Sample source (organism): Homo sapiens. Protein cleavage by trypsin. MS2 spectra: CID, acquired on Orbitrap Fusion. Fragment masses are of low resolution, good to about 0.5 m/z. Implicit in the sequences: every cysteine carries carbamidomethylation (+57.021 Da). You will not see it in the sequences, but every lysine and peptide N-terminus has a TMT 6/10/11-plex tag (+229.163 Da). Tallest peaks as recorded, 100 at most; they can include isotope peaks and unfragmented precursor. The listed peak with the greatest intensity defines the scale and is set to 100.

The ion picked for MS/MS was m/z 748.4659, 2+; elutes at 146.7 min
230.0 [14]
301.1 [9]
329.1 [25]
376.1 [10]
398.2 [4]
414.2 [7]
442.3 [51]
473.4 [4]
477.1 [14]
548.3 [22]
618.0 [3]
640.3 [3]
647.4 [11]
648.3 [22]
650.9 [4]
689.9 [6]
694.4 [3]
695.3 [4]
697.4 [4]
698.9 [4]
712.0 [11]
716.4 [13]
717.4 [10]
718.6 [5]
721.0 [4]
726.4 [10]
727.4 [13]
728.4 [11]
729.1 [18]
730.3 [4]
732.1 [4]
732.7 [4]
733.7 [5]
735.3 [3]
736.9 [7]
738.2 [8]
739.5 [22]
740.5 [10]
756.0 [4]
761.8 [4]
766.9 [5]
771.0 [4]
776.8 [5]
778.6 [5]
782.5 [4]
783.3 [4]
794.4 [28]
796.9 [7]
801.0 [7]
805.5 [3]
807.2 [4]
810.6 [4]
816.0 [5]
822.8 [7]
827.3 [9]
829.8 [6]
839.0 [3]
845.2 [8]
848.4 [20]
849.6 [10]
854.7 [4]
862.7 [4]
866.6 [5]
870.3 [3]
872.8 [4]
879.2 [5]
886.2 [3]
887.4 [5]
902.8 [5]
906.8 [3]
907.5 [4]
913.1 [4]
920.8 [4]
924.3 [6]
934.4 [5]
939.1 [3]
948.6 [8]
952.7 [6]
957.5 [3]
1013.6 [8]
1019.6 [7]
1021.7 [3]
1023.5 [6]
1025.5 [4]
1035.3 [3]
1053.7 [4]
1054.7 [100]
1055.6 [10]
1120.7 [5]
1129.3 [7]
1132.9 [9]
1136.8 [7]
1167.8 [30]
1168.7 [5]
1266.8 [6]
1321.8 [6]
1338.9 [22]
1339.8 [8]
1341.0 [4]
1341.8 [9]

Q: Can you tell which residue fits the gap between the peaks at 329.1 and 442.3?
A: The match is leucine or isoleucine (L/I): gap 113.2, residue mass 113.1.

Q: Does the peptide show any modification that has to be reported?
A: The answer is no.

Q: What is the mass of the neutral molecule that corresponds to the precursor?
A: By the relation M = (m/z − 1.00728) × 2, M is 1494.917 Da.

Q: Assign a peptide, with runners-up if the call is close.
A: VLPYFVATK
Confidence in the match: 99%

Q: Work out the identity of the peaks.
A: a1 (301.1); b1 (329.1); y1 (376.1); b2 (442.3); y2 (477.1); y3 (548.3); y4 (647.4); prec-H2O²⁺ (739.5); y5 (794.4); b6 (948.6); y6 (957.5); b7 (1019.6); y7 (1054.7); y7 isotope (1055.6); b8 (1120.7); y8 (1167.8); y8 isotope (1168.7)

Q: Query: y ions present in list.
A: y1, y2, y3, y4, y5, y6, y7 and y8.

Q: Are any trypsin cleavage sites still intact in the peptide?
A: No missed sites.